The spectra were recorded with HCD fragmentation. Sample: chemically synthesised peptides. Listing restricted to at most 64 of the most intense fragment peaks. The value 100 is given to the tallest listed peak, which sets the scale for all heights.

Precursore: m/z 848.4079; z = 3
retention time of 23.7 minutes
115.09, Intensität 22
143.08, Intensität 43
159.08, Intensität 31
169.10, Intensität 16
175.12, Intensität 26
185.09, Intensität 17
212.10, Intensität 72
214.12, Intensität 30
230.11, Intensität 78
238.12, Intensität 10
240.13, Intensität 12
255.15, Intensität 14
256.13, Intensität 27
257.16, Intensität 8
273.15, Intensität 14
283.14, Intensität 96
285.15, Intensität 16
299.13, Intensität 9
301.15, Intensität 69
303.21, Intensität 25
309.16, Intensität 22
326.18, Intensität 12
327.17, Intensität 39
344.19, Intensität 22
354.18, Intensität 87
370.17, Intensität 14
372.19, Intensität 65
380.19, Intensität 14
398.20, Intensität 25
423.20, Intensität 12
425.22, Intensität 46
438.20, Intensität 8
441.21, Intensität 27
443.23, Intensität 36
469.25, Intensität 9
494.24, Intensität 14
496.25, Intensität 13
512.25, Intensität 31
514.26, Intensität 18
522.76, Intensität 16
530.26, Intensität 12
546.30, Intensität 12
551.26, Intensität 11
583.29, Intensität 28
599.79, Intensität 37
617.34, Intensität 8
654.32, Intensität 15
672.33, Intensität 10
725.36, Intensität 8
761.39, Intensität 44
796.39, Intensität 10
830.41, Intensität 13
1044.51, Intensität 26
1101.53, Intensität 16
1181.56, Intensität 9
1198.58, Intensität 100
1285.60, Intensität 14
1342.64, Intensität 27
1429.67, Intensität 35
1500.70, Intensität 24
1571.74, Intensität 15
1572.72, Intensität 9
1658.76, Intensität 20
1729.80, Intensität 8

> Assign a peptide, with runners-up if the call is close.
1. AASAAAASAAAASAASGSPGPGEGSAGGEKR (prob. 99%)

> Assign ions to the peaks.
115.09: a_2
143.08: b_2
159.08: internal AS
175.12: y_1
185.09: internal SP
212.10: b_3-H2O
214.12: internal AAA
230.11: b_3
273.15: a_4
283.14: b_4-H2O
285.15: internal AAAA
299.13: internal GSPG
301.15: b_4
303.21: y_2
309.16: internal PGPG
344.19: a_5
354.18: b_5-H2O
372.19: b_5
425.22: b_6-H2O
438.20: internal PGPGE
443.23: b_6
496.25: b_7-H2O
514.26: b_7
522.76: y_11^2+
546.30: y_5
551.26: y_12^2+
583.29: b_8-H2O
599.79: y_13^2+
617.34: y_6
654.32: b_9-H2O
672.33: b_9
725.36: b_10-H2O
761.39: y_8
796.39: b_11-H2O
1044.51: y_11
1101.53: y_12
1181.56: y_13-NH3
1198.58: y_13
1285.60: y_14
1342.64: y_15
1429.67: y_16
1500.70: y_17
1571.74: y_18
1658.76: y_19
1729.80: y_20

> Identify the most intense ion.
The ion at m/z 1198.58 is y_13, corresponding to the last 13 residues (PGPGEGSAGGEKR), charge 1+.